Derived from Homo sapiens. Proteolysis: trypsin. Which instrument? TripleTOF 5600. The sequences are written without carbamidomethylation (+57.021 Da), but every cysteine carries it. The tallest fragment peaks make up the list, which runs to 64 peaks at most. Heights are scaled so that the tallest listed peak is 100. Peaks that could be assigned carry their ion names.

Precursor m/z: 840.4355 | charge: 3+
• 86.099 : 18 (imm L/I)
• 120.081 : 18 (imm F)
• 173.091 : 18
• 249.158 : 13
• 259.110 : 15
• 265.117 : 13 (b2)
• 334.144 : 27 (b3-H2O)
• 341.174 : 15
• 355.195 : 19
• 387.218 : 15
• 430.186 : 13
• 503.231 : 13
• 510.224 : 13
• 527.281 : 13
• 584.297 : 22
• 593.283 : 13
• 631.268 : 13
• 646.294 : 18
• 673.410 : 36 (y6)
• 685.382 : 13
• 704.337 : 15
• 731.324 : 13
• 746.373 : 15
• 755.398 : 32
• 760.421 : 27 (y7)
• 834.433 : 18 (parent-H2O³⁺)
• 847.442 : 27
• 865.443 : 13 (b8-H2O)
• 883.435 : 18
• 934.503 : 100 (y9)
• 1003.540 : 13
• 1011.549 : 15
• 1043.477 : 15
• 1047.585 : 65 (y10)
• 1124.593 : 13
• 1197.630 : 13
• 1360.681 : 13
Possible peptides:
- TYSFLTAVQGGSFILSSSGSQLIR	0.60